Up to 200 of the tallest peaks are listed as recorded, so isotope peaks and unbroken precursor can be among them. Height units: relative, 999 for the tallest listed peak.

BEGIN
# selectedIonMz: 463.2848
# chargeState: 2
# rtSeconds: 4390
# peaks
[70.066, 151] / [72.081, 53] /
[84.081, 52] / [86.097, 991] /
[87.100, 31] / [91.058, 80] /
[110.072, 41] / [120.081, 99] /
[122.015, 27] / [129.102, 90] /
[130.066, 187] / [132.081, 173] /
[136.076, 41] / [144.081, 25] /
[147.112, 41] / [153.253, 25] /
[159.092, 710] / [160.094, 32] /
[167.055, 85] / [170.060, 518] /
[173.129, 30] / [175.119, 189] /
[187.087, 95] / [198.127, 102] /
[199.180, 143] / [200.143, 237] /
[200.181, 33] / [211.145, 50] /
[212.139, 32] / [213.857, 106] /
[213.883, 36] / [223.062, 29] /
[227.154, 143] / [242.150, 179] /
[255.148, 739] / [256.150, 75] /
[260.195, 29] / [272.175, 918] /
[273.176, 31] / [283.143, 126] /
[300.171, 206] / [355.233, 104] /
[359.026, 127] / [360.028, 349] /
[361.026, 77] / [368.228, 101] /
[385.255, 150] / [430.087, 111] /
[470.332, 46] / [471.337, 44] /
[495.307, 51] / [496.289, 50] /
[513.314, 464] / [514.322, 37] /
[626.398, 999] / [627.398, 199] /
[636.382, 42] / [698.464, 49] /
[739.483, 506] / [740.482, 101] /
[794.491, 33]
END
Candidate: WLIQIPR (confident)
Elemental formula: C45H72N12O9; Monoisotopic mass: 924.5545 Da; Precursor error: +0.6 ppm; Matched intensity: 67%; Backbone bonds with an ion: 6 of 6; Taxon: Dreissena polymorpha; Neutral mass: 924.555 Da; Residues whose order the peaks leave open: none
Assigned peaks: 70.066 [immonium P]; 86.097 [immonium L/I]; 87.100 [immonium L/I isotope]; 159.092 [immonium W]; 160.094 [immonium W isotope]; 175.119 [y1]; 211.145 [internal IP]; 242.150 [internal IQ]; 255.148 [y2-NH3]; 256.150 [y2-NH3 isotope]; 272.175 [y2]; 273.176 [y2 isotope]; 300.171 [b2]; 355.233 [internal LIQ]; 368.228 [y3-NH3]; 385.255 [y3]; 495.307 [y4-H2O]; 496.289 [y4-NH3]; 513.314 [y4]; 514.322 [y4 isotope]; 626.398 [y5]; 627.398 [y5 isotope]; 636.382 [b5-H2O]; 739.483 [y6]; 740.482 [y6 isotope]

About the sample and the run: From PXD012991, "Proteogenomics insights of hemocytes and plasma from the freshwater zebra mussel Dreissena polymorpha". Material from Dreissena polymorpha was analysed. Peptides were generated by digestion with trypsin. MS/MS acquired on Q Exactive.